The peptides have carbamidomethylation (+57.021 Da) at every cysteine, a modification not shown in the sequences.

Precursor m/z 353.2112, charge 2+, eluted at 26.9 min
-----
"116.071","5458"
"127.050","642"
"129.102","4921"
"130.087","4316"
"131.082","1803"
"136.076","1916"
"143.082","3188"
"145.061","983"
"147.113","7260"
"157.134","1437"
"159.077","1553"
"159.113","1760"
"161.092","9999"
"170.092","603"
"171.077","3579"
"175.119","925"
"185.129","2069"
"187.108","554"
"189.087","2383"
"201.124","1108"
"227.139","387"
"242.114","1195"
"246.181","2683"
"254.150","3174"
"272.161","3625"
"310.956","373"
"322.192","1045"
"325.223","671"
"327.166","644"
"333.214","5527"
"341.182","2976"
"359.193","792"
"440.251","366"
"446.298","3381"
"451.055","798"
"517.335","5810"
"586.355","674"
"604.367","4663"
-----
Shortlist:
* TSALSVK - 99%
Monoisotopic mass: 704.4069 Da | Precursor mass error: +1.4 ppm | Share of listed intensity explained: 78% | Bond coverage: 6 of 6 | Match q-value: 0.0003 | From protein: Vitamin D-binding protein (GC, F6T0P6) | Species: Equus caballus | Neutral mass: 704.408 Da
Peaks accounted for: 129.102 y1-H2O, 130.087 y1-NH3, 131.082 int. SA-CO, 147.113 y1, 157.134 int. AL-CO, 159.077 int. SA, 159.113 int. SV-CO, 161.092 a2, 171.077 b2-H2O, 185.129 int. AL, 187.108 int. SV, 189.087 b2, 201.124 int. LS, 242.114 b3-H2O, 246.181 y2, 254.150 int. SAL-H2O, 272.161 int. SAL, 333.214 y3, 359.193 int. SALS, 446.298 y4, 517.335 y5, 586.355 y6-H2O, 604.367 y6

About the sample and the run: Derived from Equus caballus. Sample conditions: material: synovial fluid; extract: ProteoMiner depleted. Protease: trypsin. The data come from Q Exactive.